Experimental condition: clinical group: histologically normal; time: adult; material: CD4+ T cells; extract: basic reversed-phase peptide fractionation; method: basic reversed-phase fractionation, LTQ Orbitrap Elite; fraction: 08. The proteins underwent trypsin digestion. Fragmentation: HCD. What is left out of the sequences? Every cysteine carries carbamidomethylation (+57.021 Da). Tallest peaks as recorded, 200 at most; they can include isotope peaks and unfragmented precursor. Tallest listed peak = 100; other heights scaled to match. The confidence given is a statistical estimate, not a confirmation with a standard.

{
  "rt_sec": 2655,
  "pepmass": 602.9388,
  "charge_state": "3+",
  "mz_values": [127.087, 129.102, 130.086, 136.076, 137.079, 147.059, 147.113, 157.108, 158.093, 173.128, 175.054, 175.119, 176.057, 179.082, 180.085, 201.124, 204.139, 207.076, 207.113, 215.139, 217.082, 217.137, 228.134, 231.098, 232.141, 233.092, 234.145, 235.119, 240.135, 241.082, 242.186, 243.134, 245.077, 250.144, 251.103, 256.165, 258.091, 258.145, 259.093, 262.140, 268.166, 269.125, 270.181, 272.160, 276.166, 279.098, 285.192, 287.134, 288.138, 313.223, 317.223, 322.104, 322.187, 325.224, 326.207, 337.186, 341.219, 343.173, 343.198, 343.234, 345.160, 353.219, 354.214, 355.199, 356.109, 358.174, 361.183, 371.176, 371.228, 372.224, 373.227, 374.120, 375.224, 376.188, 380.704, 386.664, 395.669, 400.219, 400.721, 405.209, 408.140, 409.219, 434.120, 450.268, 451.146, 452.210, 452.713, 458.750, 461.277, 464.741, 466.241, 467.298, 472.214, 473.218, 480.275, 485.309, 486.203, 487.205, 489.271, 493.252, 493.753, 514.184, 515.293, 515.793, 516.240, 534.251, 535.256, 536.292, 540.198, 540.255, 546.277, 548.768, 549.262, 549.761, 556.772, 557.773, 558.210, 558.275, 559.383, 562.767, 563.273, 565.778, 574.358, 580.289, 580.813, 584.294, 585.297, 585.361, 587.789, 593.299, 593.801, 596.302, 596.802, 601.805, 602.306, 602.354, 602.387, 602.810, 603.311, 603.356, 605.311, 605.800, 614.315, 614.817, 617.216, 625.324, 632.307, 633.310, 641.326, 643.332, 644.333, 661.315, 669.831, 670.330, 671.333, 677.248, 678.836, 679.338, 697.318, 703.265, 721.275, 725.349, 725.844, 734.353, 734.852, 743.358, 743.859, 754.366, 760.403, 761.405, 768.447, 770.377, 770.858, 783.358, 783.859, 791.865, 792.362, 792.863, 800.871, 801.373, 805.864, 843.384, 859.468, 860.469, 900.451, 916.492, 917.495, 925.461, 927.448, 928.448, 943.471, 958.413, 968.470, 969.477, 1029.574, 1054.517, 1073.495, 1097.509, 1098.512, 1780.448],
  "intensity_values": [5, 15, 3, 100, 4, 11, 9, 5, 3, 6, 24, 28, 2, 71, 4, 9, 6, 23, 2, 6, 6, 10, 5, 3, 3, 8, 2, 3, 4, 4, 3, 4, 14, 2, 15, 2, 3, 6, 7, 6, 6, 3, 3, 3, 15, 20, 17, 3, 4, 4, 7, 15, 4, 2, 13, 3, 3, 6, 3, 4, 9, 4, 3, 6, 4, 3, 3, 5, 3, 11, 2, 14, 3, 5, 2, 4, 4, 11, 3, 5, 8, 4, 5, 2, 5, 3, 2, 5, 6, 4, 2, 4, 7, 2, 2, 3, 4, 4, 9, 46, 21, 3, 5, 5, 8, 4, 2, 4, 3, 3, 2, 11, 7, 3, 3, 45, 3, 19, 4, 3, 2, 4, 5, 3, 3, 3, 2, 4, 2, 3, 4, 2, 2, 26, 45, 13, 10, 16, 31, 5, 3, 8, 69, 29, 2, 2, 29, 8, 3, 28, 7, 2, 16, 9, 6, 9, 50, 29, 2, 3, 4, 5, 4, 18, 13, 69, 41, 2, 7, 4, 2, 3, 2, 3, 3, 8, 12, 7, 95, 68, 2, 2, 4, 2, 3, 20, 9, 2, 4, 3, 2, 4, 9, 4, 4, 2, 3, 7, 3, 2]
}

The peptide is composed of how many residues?
14 amino acid residues.

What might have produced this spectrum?
[+43.0058]-YDEELEGERPHSFR
How sure: firm, 99%
Could also be: none found

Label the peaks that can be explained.
136.08 = imm. Y; 137.08 = imm. Y M+1; 157.11 = y_1-H2O; 158.09 = y_1-NH3; 175.12 = y_1; 179.08 = a_1; 180.09 = a_1 M+1; 207.08 = b_1; 215.14 = EL-CO internal; 217.08 = DE-CO internal; 231.10 = EE-CO internal; 235.12 = PH internal; 241.08 = EE-H2O internal; 243.13 = EL internal; 245.08 = DE internal; 259.09 = EE internal; 322.10 = b_2; 322.19 = y_2; 343.17 = GER internal; 356.11 = DEE-H2O internal; 374.12 = DEE internal; 400.22 = y_6^2; 400.72 = y_6^2 M+1; 409.22 = y_3; 451.15 = b_3; 464.74 = y_7^2; 472.21 = EGER internal; 473.22 = EGER internal M+1; 487.21 = DEEL internal; 493.25 = y_8^2; 493.75 = y_8^2 M+1; 534.25 = y_13^3; 546.28 = y_4; 548.77 = y_9-H2O^2; 549.26 = y_9-NH3^2; 549.76 = y_9-NH3^2 M+1; 557.77 = y_9^2; 558.28 = y_9^2 M+1; 605.31 = y_10-H2O^2; 605.80 = y_10-NH3^2; 614.32 = y_10^2; 614.82 = y_10^2 M+1; 625.32 = y_5-H2O; 643.33 = y_5; 644.33 = y_5 M+1; 669.83 = y_11-H2O^2; 670.33 = y_11-H2O^2 M+1; 678.84 = y_11^2; 679.34 = y_11^2 M+1; 734.35 = y_12-H2O^2; 734.85 = y_12-H2O^2 M+1; 743.36 = y_12^2; 743.86 = y_12^2 M+1; 791.87 = y_13-H2O^2; 792.36 = y_13-NH3^2; 792.86 = y_13-NH3^2 M+1; 800.87 = y_13^2; 801.37 = y_13^2 M+1; 968.47 = y_8-NH3; 969.48 = y_8-NH3 M+1; 1097.51 = y_9-NH3; 1098.51 = y_9-NH3 M+1